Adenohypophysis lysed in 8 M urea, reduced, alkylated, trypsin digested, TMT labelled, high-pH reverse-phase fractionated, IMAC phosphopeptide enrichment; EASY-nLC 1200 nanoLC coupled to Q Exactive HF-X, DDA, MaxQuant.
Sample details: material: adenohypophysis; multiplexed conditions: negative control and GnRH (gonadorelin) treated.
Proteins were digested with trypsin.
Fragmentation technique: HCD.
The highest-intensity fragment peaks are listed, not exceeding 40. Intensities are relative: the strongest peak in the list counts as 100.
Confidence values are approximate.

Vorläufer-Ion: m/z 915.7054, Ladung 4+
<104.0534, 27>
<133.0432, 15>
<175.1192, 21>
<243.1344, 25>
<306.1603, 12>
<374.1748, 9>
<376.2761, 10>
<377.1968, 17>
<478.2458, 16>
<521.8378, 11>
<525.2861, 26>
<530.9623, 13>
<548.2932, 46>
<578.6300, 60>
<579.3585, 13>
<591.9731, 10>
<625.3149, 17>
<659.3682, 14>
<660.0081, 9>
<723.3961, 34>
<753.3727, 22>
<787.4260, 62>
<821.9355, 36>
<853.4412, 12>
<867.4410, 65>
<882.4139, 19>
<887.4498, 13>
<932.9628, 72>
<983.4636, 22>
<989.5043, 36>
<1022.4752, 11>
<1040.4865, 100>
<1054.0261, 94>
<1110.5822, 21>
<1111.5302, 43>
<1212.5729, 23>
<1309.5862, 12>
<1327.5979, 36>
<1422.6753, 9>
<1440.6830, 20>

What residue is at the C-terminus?
Arginine [R].

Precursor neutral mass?
The m/z less the proton mass (1.00728), all multiplied by 4, is 3658.792 Da.

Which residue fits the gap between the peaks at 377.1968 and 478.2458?
Gap: 101.0490 | Match: threonine (T) | Residue mass: 101.0477

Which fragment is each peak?
175.12,y_1
306.16,y_2
377.20,y_3
478.25,y_4
625.31,y_5
753.37,y_6
882.41,y_7
983.46,y_8
1040.49,y_9
1111.53,y_10
1212.57,y_11
1327.60,y_12
1440.68,y_13
1309.59,y_22^2+
521.84,b_5^2+
659.37,b_7^2+
723.40,b_8^2+
787.43,b_9^2+
867.44,b_10^2+
932.96,b_11^2+
989.50,b_12^2+
1054.03,b_13^2+
1022.48,y_9-H2O
1422.68,y_13-H2O
243.13,LE internal
374.17,MLE internal
104.05,Imm-M
133.04,Imm-C(cam)

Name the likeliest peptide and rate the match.
[TMT6plex]-K[TMT6plex]QVEVDC[Carbamidomethyl]QQC[Carbamidomethyl]MLEILDTAGTEQFTAMR (firm, 99%)

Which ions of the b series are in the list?
b5, b7, b8, b9, b10, b11, b12 and b13.

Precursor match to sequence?
m/z calculated: 915.7040. Resulting error: +1.5 ppm.